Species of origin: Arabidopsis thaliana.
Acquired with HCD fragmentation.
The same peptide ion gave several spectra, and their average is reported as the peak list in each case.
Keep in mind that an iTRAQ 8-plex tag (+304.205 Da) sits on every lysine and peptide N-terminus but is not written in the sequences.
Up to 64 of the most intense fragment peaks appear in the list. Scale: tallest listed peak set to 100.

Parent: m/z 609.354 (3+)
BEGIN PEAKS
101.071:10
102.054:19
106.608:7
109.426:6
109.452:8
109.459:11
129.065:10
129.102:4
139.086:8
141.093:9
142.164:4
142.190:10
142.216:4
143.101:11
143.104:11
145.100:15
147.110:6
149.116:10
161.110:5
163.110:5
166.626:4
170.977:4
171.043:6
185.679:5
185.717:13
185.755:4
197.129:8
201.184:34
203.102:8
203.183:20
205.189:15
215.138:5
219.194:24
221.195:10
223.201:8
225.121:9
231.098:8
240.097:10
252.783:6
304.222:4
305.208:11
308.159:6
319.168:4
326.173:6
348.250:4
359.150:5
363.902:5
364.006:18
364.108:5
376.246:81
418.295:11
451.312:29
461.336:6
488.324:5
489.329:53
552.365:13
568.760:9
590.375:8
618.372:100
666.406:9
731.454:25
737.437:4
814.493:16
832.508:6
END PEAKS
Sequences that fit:
1. AIELTEQANTK (very strong, 99%)
Mods: only the fixed ones; Matched intensity: 52%; From protein: Small ribosomal subunit protein uS3c (rps3, P56798); Protein positions: 148-158; Species: Arabidopsis thaliana
Fragment matches: 101.07: imm(Q); 102.05: imm(E); 197.13: internal-LT-18; 203.10: internal-TE-28; 215.14: internal-LT; 231.10: internal-TE; 305.21: cleaved tag; 348.25: a1; 359.15: internal-TEQ; 376.25: b1; 451.31: y1; 461.34: a2; 489.33: b2; 552.37: y2; 590.38: a3; 618.37: b3; 666.41: y3; 731.45: b4; 737.44: y4; 814.49: b5-18; 832.51: b5